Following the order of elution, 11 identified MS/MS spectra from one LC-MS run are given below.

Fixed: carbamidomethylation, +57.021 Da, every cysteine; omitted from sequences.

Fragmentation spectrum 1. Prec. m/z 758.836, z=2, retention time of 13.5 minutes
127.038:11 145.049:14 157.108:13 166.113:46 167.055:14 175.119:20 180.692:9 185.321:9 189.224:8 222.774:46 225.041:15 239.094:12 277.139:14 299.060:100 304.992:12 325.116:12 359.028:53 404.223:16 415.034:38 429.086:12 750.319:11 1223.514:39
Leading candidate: RHPCSQMSEAASR, high, 90%
Modified residues: only the fixed ones | Measured neutral mass: 1515.657 Da | Stretches of unproven order: R1-H2, P3-E9, A10-S12
Interpreted peaks:
175.12  y1 +R
404.22  y4 +AAS
1223.51  y11
157.11  y1-H2O
277.14  b2-NH3
750.32  p-NH3 2+

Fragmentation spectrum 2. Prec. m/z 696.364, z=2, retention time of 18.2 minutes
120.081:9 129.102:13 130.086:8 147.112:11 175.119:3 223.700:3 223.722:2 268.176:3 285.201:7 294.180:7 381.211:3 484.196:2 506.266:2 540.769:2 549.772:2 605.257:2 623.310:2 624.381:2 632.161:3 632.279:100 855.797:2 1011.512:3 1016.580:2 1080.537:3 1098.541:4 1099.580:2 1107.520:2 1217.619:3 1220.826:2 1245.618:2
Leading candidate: KRPLESGNESFK, high, 90%
Modified residues: none | Measured neutral mass: 1390.713 Da | Stretches of unproven order: K1-R2, P3-E5, S6-E9
Interpreted peaks:
147.11  y1 +K
294.18  y2 +F
381.21  y3 +S
1107.52  y10
285.20  b2 +KR
624.38  b5 +PLE
1011.51  b9
506.27  b9 2+
1098.54  b10 +S
549.77  b10 2+
1245.62  b11 +F
623.31  b11 2+
129.10  y1-H2O
130.09  y1-NH3
268.18  b2-NH3
1080.54  b10-H2O
540.77  b10-H2O 2+
1217.62  a11
120.08  imm. F

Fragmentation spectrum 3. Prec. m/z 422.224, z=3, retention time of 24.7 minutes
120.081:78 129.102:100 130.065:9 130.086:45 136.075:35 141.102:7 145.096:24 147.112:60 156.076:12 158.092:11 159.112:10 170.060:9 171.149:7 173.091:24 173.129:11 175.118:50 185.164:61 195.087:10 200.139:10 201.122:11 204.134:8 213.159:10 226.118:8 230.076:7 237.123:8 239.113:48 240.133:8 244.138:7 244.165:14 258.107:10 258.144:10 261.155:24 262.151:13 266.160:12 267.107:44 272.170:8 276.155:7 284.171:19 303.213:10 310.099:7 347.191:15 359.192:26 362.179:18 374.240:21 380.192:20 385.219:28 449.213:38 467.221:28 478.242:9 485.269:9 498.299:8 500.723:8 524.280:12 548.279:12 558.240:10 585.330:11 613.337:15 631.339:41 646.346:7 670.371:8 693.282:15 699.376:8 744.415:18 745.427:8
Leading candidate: HEISVNSITHK, very high, 99%
Modified residues: none | Measured neutral mass: 1263.650 Da | Stretches of unproven order: H1-E2
Interpreted peaks:
147.11  y1 +K
284.17  y2 +H
385.22  y3 +T
498.30  y4 +I
585.33  y5 +S
699.38  y6 +N
267.11  b2 +HE
380.19  b3 +I
467.22  b4 +S
129.10  y1-H2O
130.09  y1-NH3
266.16  y2-H2O
362.18  b3-H2O
449.21  b4-H2O
548.28  b5-H2O
239.11  a2

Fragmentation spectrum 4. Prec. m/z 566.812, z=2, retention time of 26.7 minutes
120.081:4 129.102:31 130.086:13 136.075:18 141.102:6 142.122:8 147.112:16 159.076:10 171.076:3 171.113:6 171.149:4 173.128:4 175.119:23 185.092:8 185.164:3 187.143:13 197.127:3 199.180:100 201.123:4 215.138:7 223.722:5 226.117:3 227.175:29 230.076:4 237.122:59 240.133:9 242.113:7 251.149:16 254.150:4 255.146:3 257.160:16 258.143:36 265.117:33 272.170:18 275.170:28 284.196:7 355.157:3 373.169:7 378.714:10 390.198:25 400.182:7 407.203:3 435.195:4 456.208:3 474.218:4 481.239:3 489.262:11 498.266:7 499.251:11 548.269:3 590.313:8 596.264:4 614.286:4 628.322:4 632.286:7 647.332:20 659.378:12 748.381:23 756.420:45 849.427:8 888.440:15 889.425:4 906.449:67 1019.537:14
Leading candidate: ILGTTGTVDQK, very high, 99%
Modified residues: none | Measured neutral mass: 1131.609 Da | Stretches of unproven order: none
Interpreted peaks:
147.11  y1 +K
275.17  y2 +Q
390.20  y3 +D
489.26  y4 +V
590.31  y5 +T
647.33  y6 +G
748.38  y7 +T
849.43  y8 +T
906.45  y9 +G
1019.54  y10 +L
227.18  b2 +IL
284.20  b3 +G
129.10  y1-H2O
130.09  y1-NH3
257.16  y2-H2O
258.14  y2-NH3
373.17  y3-NH3
888.44  y9-H2O
889.43  y9-NH3
199.18  a2
159.08  GT internal
171.11  LG internal
173.13  TV-CO internal
201.12  TV internal

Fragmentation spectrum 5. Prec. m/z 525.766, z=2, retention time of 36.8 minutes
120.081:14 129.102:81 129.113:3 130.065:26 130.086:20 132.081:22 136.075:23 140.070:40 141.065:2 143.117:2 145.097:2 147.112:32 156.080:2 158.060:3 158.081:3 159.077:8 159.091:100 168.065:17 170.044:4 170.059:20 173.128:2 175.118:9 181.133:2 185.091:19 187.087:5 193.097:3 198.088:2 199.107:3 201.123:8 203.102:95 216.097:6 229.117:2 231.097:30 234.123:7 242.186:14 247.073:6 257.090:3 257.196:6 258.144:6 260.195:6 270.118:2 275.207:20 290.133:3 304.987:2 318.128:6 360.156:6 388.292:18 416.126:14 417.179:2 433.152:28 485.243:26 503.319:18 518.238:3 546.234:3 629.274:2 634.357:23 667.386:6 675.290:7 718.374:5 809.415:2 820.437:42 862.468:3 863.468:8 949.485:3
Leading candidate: TEWMDLKK, very high, 99%
Modified residues: none | Measured neutral mass: 1049.517 Da | Stretches of unproven order: none
Interpreted peaks:
147.11  y1 +K
275.21  y2 +K
388.29  y3 +L
503.32  y4 +D
634.36  y5 +M
820.44  y6 +W
949.49  y7 +E
231.10  b2 +TE
417.18  b3 +W
129.10  y1-H2O
130.09  y1-NH3
257.20  y2-H2O
203.10  a2
201.12  DL-CO internal
229.12  DL internal
242.19  LK internal
247.07  MD internal
290.13  WM-CO internal
318.13  WM internal
360.16  MDL internal
433.15  WMD internal
546.23  WMDL internal
159.09  imm. W

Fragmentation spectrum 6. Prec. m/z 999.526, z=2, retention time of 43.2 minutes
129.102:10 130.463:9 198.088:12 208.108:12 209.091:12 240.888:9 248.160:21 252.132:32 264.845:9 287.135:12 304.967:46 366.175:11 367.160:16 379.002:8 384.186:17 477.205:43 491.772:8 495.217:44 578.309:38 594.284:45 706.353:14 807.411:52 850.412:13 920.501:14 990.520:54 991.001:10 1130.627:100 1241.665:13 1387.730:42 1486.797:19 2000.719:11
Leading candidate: QPASQVEQPIITQGSSVTK, high, 90%
Modified residues: none | Measured neutral mass: 1997.037 Da | Stretches of unproven order: Q1-S4, E7-Q8, P9-I10, G14-V17, T18-K19
Interpreted peaks:
248.16  y2 +TK
578.31  y6
706.35  y7 +Q
807.41  y8 +T
920.50  y9 +I
1130.63  y11 +PI
1387.73  y13 +EQ
1486.80  y14 +V
384.19  b4
129.10  y1-H2O
1241.67  y12-NH3
208.11  b2-H2O
209.09  b2-NH3
366.18  b4-H2O
367.16  b4-NH3
495.22  b5-NH3
594.28  b6-NH3
850.41  b8-H2O
990.52  p-H2O 2+
991.00  p-NH3 2+

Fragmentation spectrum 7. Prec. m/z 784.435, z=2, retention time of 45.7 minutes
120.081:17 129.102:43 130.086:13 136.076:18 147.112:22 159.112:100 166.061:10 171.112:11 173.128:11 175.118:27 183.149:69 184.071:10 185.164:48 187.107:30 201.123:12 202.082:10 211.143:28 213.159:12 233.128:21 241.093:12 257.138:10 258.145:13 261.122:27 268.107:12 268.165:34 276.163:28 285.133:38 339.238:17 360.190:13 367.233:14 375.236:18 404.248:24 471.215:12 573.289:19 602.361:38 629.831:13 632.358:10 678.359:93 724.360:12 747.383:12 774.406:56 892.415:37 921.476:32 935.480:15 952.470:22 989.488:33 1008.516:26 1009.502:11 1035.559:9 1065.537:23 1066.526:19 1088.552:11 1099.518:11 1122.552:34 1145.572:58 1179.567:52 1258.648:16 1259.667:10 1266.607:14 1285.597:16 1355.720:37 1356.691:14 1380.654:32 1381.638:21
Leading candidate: LVPLGVNQDLDKEK, very high, 99%
Modified residues: none | Measured neutral mass: 1566.855 Da | Stretches of unproven order: L1-V2, N7-Q8, L10-D11, K12-E13
Interpreted peaks:
147.11  y1 +K
404.25  y3 +KE
632.36  y5 +LD
747.38  y6 +D
989.49  y8 +NQ
1088.55  y9 +V
1145.57  y10 +G
573.29  y10 2+
1258.65  y11 +L
629.83  y11 2+
1355.72  y12 +P
678.36  y12 2+
213.16  b2 +LV
129.10  y1-H2O
130.09  y1-NH3
258.15  y2-H2O
185.16  a2
268.17  PLG internal
367.23  VPLG internal
471.22  NQDL internal
Probably mixed in: SVGGSGGGSFGDNLVTR, charge 2, m/z 783.88; its peaks: y1 175.12, b2 187.11, y2 276.16, y3 375.24, y5 602.36, y7 774.41, y8 921.48, y11 1122.55, y12 1179.57, y13 1266.61

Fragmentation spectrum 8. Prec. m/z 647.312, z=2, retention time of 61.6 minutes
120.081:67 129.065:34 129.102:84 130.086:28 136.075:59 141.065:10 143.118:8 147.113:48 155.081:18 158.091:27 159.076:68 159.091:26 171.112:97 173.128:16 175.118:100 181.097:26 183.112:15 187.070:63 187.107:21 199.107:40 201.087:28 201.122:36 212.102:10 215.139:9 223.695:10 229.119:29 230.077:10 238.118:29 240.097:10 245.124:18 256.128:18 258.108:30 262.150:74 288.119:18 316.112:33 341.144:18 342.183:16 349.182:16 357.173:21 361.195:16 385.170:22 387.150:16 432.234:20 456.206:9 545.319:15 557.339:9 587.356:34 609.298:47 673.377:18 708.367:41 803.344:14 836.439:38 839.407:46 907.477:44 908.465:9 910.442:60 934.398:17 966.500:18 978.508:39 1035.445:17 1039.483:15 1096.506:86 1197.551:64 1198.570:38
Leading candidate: DAEAAYQLAWR, very high, 99%
Modified residues: none | Measured neutral mass: 1292.609 Da | Stretches of unproven order: D1-A2
Interpreted peaks:
175.12  y1 +R
361.20  y2 +W
432.23  y3 +A
545.32  y4 +L
673.38  y5 +Q
836.44  y6 +Y
907.48  y7 +A
978.51  y8 +A
187.07  b2 +DA
316.11  b3 +E
387.15  b4 +A
158.09  y1-NH3
159.08  a2
288.12  a3
136.08  imm. Y
159.09  imm. W

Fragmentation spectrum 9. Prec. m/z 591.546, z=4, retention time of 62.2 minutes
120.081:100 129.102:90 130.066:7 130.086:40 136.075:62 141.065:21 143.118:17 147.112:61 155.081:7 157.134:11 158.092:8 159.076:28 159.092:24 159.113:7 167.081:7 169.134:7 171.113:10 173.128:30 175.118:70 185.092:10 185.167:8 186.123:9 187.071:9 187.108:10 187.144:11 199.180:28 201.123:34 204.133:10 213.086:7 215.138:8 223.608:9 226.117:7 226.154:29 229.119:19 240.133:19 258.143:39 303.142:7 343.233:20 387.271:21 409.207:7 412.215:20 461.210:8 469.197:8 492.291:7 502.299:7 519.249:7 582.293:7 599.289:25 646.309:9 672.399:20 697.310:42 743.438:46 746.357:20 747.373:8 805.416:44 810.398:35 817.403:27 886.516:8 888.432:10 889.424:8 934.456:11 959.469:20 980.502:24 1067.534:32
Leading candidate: RQQEGFAAALGDGKEPEGIFSR, high, 90%
Modified residues: none | Measured neutral mass: 2362.155 Da | Stretches of unproven order: R1-G5, G11-K14, P16-S21
Interpreted peaks:
175.12  y1 +R
805.42  y7
934.46  y8 +E
646.31  y12 2+
599.29  b5
746.36  b6 +F
817.40  b7 +A
409.21  b7 2+
888.43  b8 +A
959.47  b9 +A
158.09  y1-NH3
412.22  GKEP internal
120.08  imm. F

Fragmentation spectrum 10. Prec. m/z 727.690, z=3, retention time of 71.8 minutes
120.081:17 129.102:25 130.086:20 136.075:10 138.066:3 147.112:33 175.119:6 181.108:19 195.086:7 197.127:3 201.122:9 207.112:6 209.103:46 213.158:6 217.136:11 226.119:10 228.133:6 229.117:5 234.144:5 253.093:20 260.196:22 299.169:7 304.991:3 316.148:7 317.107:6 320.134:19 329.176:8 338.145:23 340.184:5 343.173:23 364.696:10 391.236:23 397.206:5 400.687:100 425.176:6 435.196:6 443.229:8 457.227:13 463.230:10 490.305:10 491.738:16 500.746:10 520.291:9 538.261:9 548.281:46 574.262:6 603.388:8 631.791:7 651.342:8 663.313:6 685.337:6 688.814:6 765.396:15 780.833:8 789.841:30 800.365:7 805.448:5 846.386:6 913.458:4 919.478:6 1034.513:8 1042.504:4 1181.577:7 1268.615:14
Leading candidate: HAEPLHDLSFDNSDLVMLK, very high, 99%
Modified residues: none | Measured neutral mass: 2180.048 Da | Stretches of unproven order: H1-A2, S13-D14
Interpreted peaks:
147.11  y1 +K
260.20  y2 +L
391.24  y3 +M
490.31  y4 +V
603.39  y5 +L
805.45  y7 +SD
1034.51  y9 +DN
1181.58  y10 +F
1268.62  y11 +S
209.10  b2 +HA
338.15  b3 +E
435.20  b4 +P
548.28  b5 +L
685.34  b6 +H
343.17  b6 2+
800.37  b7 +D
400.69  b7 2+
913.46  b8 +L
457.23  b8 2+
500.75  b9 2+ +S
631.79  b11 2+ +FD
688.81  b12 2+ +N
789.84  b14 2+ +SD
846.39  b15 2+ +L
129.10  y1-H2O
130.09  y1-NH3
320.13  b3-H2O
491.74  b9-H2O 2+
780.83  b14-H2O 2+
181.11  a2
201.12  LS internal
213.16  LV internal
229.12  DL internal
253.09  HD internal
316.15  DLS internal
317.11  DNS internal
340.18  EPL internal
463.23  PLHD internal
120.08  imm. F
Probably mixed in: GHTEIIVPQLTESYNSHRDPPEEEIPFCTLK, charge 5, m/z 728.16; its peaks: b2 195.09, b4 425.18, b5 538.26, b6 651.34, y6 765.40

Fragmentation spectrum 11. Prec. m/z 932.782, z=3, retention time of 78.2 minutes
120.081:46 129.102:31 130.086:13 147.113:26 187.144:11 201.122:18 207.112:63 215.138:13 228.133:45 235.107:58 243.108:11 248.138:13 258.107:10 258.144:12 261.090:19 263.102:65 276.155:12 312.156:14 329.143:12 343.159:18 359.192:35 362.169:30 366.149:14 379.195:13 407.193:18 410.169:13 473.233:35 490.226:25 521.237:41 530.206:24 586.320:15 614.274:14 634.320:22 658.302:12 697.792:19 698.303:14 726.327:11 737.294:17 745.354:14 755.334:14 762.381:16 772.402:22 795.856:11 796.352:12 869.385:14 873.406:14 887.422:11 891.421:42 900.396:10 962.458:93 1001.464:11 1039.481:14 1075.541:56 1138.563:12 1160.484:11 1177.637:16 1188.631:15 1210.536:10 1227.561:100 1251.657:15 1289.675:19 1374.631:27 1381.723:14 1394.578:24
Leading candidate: SFMENQKPTSEDITLIAEQLNMEK, very high, 99%
Modified residues: none | Measured neutral mass: 2795.324 Da | Stretches of unproven order: S1-F2, E4-Q6, K7-D12, I16-A17
Interpreted peaks:
147.11  y1 +K
276.16  y2 +E
407.19  y3 +M
521.24  y4 +N
634.32  y5 +L
762.38  y6 +Q
891.42  y7 +E
1075.54  y9 +IA
1188.63  y10 +L
1289.68  y11 +T
235.11  b2 +SF
366.15  b3 +M
737.29  b6 +ENQ
1394.58  b12
697.79  b12 2+
1138.56  b20 2+
129.10  y1-H2O
130.09  y1-NH3
258.14  y2-H2O
745.35  y6-NH3
873.41  y7-H2O
795.86  b14-H2O 2+
796.35  b14-NH3 2+
207.11  a2
187.14  IT-CO internal
215.14  IT internal
228.13  LN internal
243.11  NQ internal
258.11  EQ internal
261.09  ME internal
329.14  AEQ internal
530.21  PTSED internal
120.08  imm. F

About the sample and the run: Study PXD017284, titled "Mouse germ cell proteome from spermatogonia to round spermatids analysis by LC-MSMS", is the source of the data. Organism: Mus musculus. Sample details: material: male germ cells; fraction: fraction 2. Proteolytic enzyme: trypsin. The mass spectrometer used was Q Exactive HF, with HCD as the fragmentation method.